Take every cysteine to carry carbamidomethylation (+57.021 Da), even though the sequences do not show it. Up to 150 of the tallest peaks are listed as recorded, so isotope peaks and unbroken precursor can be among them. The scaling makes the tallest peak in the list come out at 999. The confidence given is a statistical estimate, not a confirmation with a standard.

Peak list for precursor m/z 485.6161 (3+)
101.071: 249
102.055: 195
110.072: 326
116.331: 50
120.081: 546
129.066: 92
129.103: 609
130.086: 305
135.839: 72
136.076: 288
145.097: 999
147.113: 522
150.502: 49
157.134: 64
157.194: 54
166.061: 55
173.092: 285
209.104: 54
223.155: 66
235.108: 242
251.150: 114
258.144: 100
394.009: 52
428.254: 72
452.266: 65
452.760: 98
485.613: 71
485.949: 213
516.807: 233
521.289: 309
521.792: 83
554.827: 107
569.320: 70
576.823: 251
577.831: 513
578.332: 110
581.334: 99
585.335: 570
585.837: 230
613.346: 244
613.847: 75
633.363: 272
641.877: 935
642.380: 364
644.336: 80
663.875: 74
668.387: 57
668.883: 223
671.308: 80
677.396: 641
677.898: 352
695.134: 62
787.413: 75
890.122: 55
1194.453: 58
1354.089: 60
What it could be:
1. TALHLRARQNFK, high
Modifications: none | Theoretical neutral mass: 1453.8266 Da | Explained intensity: 68% | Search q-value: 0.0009 | Species: Mus musculus
Fragment annotation: y1 147.113, y8²⁺ 516.807, y9²⁺ 585.335, y10²⁺ 641.877, y10³⁺ 428.254, y11²⁺ 677.396, b2 173.092, b10²⁺ 581.334, y1-H2O 129.103, y1-NH3 130.086, y9-NH3²⁺ 576.823, y10-NH3²⁺ 633.363, y11-NH3²⁺ 668.883, a2 145.097, prec³⁺ 485.613, int LH-CO 223.155, int LH 251.150, Imm-Q 101.071, Imm-H 110.072, Imm-F 120.081, y9²⁺+i 585.837, y10²⁺+i 642.380, y11²⁺+i 677.898

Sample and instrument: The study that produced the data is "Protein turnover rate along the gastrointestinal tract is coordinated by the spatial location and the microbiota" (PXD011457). The sample was taken from Mus musculus. Epithelial cells were lysed in boiling SDS buffer, digested with LysC by FASP and fractionated by SAX into pH fractions. Mucus samples were prepared by FASP with guanidinium chloride. Analysis was by nanoLC-MS/MS on a Q Exactive. Sample conditions: fraction: SAX fraction pH 3. Which fragmentation method? HCD.